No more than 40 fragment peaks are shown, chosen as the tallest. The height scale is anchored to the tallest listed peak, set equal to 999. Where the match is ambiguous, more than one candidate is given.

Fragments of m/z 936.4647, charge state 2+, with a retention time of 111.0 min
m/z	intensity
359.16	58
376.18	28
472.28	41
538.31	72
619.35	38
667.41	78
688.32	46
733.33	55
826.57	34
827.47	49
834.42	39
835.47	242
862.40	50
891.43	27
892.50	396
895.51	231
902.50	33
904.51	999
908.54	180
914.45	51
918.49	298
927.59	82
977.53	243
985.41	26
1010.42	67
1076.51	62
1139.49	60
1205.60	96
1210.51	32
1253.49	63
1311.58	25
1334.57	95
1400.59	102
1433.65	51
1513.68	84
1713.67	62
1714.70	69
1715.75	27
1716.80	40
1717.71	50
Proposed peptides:
* [TMT6plex]-ELFNEDVEEVTYR | 99%
PTMs: a TMT 6/10/11-plex tag on the N-terminus | Bonds covered: 10 of 12 | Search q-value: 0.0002 | Precursor neutral mass: 1870.915 Da | Order taken from the database: T11-R13
Labelled peaks:
  977.53 b6
  895.51 y7
  1400.59 y11
  1205.60 b8
  1334.57 b9
  1513.68 y12
  927.59 prec-18(2+)
  667.41 y5
  538.31 y4
  1010.42 y8
  1253.49 y10
  1076.51 b7
  1139.49 y9
  359.16 b1
  733.33 b4
  1433.65 b10
  862.40 b5
  472.28 b2
  834.42 a5
  619.35 b3

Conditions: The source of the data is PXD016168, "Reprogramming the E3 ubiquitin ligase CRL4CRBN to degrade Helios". The sample under study is from Homo sapiens. Conditions of this sample: run type: fraction series; strain: Jurkat; material: cells; health: T-cell acute lymphoblastic leukemia cell line; time: 4 hours; tmt channels: vehicle (DMSO) x3, ALV1 1 µM, ALV2 1 µM; fraction: 4. Cleaved with trypsin. These are CID spectra acquired on Orbitrap Fusion Lumos. Expect fragment mass errors of up to 0.5 m/z.